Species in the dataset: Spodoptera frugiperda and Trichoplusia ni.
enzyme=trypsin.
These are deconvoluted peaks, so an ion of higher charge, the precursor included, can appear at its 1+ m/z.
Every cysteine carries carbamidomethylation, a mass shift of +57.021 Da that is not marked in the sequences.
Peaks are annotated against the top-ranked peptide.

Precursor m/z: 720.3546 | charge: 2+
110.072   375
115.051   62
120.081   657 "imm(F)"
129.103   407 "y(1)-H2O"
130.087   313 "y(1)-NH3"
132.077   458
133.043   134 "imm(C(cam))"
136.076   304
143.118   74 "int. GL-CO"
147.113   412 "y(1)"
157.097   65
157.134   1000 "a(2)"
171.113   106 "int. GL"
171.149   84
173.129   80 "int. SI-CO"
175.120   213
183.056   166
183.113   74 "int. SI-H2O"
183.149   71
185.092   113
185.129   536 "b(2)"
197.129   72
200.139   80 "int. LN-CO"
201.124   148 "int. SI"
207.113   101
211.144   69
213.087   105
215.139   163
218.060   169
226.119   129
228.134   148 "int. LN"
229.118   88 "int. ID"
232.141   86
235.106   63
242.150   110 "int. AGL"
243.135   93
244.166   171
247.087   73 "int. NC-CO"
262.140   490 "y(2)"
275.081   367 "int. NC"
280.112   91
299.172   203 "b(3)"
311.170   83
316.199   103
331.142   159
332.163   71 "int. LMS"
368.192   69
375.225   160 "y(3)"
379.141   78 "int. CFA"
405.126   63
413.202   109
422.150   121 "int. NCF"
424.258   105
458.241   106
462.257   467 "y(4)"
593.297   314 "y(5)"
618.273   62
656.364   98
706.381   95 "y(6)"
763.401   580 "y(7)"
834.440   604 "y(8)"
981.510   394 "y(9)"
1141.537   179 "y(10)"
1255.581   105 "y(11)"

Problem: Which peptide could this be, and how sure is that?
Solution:
* ALNCFAGLMSIDK (prob. 0.99)

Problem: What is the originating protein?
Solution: 26S proteasome non-ATPase regulatory subunit 5 (LOC118281667, A0A9R0DK87, Spodoptera frugiperda), residues 357 to 369; number of other genes with the same peptide: 1.

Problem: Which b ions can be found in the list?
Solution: b2 and b3.

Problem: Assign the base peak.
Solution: The ion a(2) accounts for m/z 157.134: the first 2 residues (AL), charge 1+, minus CO.